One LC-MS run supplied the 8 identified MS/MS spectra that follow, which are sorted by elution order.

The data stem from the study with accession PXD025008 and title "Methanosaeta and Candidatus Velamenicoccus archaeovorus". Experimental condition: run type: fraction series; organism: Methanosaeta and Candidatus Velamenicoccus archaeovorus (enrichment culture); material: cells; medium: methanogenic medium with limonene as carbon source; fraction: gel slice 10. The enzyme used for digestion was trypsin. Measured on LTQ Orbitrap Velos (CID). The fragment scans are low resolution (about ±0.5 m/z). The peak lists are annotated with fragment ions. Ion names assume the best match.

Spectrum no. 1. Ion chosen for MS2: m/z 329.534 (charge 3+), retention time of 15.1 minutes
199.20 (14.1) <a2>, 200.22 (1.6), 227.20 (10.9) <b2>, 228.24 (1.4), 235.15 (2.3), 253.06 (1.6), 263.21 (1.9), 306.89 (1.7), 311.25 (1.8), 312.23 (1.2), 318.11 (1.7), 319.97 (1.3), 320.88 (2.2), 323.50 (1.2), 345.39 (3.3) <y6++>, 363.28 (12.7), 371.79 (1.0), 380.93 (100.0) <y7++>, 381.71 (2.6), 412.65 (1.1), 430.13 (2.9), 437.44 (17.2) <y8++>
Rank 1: LLAGEEVKK (0.90)

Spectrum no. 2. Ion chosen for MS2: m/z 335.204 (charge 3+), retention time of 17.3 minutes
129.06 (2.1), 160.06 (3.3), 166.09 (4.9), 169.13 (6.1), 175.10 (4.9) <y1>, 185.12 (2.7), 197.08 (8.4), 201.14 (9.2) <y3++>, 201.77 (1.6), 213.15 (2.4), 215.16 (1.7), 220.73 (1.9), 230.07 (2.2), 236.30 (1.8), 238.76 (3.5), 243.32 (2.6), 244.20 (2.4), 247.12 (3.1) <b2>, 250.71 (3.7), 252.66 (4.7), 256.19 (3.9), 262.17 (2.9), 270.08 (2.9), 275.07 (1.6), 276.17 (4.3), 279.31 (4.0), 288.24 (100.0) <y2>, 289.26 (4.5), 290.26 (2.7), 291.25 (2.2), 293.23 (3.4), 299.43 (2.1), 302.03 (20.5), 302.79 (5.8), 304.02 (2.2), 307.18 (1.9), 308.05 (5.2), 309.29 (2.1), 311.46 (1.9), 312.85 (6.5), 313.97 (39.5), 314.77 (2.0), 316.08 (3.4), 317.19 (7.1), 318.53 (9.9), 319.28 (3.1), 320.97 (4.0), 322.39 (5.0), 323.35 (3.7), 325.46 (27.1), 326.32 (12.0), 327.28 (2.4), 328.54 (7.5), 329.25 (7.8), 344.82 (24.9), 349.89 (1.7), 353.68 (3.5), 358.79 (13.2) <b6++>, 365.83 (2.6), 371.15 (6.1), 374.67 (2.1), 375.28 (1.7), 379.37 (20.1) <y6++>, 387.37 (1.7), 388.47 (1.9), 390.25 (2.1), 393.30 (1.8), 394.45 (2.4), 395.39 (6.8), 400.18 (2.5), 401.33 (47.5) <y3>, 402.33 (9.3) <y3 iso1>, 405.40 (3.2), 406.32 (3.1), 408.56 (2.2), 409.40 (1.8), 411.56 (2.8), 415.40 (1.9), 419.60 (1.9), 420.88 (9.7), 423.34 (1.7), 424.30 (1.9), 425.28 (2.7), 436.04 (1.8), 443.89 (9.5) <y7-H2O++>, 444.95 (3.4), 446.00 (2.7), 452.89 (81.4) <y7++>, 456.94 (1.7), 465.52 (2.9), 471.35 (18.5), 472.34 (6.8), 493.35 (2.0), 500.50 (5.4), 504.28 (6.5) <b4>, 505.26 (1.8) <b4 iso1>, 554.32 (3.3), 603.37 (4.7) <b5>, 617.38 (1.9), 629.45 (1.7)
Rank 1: VM[+15.9949]KEVLIR (0.99)

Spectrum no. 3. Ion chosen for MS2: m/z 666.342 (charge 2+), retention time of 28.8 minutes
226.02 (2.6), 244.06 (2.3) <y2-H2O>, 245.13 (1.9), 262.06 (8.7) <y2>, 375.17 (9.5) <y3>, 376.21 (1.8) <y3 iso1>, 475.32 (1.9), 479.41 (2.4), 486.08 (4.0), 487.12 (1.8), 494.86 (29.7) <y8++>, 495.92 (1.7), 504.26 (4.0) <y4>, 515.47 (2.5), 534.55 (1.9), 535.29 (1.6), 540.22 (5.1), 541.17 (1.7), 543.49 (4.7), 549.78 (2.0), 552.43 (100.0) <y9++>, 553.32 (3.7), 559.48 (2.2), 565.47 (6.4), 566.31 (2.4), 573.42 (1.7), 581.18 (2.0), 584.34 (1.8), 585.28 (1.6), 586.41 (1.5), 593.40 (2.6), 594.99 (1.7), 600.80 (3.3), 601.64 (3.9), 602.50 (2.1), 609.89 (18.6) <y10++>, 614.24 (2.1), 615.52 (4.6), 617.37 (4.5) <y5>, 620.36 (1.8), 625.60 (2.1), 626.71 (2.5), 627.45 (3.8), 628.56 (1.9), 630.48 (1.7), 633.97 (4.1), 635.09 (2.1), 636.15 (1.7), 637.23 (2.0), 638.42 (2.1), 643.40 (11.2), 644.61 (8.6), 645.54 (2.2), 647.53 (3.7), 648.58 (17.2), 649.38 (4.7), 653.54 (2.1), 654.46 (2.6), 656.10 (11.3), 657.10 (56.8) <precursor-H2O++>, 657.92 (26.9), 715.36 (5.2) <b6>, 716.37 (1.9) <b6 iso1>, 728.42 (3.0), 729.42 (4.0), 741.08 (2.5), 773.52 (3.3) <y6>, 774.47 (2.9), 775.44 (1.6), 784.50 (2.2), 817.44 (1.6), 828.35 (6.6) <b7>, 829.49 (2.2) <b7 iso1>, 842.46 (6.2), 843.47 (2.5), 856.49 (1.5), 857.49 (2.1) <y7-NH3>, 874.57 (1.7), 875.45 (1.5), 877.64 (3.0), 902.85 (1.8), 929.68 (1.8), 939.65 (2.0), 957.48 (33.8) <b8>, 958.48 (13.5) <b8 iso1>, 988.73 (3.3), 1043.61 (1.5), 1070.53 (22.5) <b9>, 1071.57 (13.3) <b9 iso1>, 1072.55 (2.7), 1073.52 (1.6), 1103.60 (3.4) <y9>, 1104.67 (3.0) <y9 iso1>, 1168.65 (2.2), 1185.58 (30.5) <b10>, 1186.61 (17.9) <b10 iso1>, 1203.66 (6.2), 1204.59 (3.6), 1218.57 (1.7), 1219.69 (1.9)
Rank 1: IDDNTRIEIDK (0.99)

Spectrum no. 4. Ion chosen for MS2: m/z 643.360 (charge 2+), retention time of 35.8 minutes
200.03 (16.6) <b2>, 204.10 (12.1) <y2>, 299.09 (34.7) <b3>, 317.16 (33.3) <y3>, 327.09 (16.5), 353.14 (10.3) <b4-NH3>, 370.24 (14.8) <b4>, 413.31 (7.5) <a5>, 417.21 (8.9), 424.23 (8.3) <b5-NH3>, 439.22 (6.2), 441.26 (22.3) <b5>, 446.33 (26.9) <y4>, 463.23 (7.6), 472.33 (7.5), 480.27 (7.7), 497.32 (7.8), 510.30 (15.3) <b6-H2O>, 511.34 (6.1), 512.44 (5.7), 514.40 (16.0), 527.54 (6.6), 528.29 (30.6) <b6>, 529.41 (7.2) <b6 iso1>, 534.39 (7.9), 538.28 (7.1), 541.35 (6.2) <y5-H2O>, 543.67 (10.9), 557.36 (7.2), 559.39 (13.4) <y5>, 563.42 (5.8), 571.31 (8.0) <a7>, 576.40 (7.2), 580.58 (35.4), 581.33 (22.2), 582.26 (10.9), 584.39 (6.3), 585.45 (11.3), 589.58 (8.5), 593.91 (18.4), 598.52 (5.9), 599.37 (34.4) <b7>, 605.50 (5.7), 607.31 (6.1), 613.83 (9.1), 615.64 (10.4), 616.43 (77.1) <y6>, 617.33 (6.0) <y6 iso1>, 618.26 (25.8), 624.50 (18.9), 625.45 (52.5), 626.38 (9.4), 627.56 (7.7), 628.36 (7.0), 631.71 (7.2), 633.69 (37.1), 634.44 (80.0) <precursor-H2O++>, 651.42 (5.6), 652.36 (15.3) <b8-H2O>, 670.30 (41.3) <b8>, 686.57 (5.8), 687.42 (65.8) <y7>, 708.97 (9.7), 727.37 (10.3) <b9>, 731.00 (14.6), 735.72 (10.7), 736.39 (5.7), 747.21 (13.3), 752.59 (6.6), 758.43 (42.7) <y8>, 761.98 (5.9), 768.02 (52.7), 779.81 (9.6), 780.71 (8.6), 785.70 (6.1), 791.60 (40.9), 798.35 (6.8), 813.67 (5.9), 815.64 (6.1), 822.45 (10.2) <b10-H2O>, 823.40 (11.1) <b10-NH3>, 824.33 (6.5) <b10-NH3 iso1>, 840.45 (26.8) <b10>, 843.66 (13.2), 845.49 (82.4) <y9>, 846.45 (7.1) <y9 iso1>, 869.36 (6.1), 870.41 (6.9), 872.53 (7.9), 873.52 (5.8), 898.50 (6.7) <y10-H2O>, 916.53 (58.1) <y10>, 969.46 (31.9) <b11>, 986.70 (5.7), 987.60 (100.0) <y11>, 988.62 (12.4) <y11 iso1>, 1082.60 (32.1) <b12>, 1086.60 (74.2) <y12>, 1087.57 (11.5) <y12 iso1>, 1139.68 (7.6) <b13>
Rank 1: AQVAASAAGLELGK (0.99)

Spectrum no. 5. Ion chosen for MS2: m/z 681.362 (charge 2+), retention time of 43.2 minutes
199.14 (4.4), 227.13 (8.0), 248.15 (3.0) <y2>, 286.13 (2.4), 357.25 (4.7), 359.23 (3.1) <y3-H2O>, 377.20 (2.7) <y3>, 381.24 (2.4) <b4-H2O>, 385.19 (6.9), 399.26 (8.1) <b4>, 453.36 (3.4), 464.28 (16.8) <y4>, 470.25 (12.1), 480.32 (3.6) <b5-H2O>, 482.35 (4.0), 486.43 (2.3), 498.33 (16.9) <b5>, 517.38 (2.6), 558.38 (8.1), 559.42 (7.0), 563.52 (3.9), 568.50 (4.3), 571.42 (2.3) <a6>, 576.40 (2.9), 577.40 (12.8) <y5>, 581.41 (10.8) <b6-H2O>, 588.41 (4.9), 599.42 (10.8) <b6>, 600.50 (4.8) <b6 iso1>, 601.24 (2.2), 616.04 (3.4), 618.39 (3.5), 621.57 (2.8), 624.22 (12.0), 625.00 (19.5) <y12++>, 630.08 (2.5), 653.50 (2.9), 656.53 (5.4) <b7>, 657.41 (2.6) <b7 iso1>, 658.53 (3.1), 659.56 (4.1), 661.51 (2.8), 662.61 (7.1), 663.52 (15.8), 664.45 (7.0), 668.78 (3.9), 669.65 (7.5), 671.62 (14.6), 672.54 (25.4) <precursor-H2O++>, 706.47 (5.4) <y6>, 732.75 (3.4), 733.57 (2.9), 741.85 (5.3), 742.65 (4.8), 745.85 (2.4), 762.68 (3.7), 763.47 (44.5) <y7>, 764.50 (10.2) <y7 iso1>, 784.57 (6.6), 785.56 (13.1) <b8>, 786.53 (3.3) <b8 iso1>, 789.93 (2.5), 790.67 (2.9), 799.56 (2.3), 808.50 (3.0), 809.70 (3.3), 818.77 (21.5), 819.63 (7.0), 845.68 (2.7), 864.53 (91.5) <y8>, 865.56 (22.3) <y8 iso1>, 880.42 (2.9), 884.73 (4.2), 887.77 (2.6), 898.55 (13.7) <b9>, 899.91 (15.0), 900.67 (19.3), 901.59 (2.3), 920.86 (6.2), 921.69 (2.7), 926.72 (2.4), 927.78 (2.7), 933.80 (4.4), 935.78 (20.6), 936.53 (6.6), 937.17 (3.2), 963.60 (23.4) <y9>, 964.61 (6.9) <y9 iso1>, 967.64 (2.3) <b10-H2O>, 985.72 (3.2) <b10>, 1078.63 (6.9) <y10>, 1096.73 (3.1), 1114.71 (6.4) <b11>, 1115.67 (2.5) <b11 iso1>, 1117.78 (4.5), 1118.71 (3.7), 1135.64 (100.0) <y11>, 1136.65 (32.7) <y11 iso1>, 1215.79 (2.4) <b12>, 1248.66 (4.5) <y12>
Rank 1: ILGDVTGEISETK (0.99)

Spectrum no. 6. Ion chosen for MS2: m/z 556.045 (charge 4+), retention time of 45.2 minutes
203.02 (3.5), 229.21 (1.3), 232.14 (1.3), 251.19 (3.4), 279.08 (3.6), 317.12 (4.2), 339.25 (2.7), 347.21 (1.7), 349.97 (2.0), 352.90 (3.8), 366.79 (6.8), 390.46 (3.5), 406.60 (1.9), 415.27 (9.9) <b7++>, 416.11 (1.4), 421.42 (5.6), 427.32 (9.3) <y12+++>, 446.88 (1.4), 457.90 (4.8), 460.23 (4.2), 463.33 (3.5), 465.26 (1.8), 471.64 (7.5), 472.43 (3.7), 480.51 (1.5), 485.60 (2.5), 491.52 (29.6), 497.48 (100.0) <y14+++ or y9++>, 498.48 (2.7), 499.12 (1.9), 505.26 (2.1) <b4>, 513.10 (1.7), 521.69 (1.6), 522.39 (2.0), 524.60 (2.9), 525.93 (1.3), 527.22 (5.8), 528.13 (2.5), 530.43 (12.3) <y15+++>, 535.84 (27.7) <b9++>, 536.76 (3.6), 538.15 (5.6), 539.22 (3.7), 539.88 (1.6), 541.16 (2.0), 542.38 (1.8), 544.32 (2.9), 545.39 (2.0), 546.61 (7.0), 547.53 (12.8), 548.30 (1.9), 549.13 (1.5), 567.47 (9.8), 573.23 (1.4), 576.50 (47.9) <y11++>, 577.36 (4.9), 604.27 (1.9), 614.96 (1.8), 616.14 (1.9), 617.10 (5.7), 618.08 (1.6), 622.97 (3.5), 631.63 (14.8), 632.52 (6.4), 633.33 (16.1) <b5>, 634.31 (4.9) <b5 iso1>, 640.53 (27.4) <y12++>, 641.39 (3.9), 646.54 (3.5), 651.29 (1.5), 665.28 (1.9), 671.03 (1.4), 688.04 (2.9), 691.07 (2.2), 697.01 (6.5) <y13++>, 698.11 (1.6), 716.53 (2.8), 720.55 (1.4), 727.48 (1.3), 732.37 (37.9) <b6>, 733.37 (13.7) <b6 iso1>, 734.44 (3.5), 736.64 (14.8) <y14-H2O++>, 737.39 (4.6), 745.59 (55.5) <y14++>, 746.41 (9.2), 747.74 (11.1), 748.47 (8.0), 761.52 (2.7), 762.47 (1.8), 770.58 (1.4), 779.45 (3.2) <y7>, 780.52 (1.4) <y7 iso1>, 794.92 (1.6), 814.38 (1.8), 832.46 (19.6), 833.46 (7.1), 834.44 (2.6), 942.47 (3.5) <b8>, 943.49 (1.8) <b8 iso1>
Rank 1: KNMMQVPLQGTTIPHDVVGR (0.99)

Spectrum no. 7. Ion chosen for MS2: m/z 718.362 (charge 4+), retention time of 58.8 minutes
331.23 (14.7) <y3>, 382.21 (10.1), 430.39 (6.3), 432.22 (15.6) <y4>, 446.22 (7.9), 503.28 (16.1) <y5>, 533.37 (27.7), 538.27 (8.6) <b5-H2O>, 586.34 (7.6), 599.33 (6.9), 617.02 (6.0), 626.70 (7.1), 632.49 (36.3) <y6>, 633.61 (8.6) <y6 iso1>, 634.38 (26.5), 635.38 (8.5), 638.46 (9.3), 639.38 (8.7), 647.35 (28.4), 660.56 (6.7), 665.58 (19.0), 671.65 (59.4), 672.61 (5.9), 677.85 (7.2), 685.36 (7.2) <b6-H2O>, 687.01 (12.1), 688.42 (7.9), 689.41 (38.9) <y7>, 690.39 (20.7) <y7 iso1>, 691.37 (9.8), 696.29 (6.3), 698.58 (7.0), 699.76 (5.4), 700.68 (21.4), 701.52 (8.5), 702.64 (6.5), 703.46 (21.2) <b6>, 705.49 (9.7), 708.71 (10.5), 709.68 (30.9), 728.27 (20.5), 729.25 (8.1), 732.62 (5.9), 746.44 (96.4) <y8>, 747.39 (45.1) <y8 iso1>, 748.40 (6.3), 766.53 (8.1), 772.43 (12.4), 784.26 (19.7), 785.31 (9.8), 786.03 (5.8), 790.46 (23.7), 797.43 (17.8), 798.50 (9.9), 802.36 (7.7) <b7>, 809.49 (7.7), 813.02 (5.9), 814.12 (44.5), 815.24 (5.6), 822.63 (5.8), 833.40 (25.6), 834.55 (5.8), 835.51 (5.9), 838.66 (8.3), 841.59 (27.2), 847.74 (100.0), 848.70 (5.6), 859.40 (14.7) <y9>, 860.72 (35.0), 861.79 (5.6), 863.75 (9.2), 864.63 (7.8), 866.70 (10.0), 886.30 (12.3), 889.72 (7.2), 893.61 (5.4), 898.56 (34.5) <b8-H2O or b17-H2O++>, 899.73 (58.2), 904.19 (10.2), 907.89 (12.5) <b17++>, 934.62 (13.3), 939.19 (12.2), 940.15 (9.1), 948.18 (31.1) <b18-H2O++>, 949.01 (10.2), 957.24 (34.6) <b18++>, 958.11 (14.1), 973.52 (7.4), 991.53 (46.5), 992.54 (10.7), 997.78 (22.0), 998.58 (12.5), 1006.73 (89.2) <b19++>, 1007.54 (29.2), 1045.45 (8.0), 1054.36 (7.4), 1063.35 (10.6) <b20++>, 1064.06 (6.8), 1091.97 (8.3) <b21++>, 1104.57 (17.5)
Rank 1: ELNAQFVNVESEHSAASVVLGGEATGVR (0.99)

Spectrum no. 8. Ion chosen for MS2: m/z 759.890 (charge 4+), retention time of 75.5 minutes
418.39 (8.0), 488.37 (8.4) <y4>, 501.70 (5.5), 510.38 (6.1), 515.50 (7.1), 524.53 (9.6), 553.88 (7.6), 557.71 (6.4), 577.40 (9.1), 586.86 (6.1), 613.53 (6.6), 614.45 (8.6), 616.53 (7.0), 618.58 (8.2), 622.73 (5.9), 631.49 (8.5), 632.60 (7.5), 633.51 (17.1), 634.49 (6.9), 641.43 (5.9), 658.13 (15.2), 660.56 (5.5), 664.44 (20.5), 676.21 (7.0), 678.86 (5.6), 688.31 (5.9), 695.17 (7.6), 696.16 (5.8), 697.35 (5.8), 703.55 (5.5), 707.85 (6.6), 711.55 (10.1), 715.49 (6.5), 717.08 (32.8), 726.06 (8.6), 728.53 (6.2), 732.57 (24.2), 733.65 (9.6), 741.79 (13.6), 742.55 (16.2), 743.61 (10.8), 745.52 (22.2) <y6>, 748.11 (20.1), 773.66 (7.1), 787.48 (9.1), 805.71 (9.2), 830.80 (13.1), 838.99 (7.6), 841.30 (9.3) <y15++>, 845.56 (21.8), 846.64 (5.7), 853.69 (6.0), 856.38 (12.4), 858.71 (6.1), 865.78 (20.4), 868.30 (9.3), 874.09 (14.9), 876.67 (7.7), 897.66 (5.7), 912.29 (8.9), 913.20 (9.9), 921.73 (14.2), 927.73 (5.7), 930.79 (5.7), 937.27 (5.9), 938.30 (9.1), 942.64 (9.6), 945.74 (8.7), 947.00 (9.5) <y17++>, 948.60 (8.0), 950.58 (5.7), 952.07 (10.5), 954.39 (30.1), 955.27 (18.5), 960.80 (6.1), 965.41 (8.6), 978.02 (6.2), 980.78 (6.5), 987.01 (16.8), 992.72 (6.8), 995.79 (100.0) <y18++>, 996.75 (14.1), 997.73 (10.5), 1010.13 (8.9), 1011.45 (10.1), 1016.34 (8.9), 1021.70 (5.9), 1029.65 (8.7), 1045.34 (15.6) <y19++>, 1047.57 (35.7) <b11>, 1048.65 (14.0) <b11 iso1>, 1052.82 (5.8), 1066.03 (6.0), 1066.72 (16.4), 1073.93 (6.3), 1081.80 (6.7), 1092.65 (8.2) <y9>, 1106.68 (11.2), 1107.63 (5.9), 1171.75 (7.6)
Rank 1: GIASVSM[+15.9949]QTGVPVIFGVITADTMEQAIER (0.90)